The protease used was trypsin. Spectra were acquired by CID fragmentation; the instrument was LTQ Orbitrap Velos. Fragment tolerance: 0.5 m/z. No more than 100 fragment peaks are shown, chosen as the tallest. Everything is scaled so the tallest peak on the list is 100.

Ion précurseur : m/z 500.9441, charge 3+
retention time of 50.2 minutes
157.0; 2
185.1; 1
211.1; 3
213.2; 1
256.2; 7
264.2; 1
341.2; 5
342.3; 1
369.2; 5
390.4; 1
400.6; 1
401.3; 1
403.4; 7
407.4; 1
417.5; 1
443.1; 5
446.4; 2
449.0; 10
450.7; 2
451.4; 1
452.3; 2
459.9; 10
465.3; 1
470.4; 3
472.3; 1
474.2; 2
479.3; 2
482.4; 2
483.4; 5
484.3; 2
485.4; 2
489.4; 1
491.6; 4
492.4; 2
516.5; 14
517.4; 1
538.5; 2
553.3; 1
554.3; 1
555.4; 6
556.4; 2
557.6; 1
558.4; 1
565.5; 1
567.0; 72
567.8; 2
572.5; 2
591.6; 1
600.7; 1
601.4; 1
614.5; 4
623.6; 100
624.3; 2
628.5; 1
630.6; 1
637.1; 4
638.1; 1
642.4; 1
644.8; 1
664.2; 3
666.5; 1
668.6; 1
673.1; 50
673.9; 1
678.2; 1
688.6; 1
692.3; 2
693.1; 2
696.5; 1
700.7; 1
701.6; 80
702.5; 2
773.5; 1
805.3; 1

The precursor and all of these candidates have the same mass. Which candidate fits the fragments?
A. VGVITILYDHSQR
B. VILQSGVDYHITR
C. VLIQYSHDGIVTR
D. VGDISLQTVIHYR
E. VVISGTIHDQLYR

A. In terms of matched b and y ions, the counts are 18 for A, 6 for B, 5 for C, 6 for D and 5 for E.

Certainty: 99%
Annotated peaks: b_3 (256.2); a_4 (341.2); b_4 (369.2); y_6^2 (403.4); y_11^3 (449.0); y_7^2 (459.9); b_5 (470.4); y_8^2 (516.5); y_9^2 (567.0); y_10-H2O^2 (614.5); y_10^2 (623.6); y_11^2 (673.1); y_12^2 (701.6)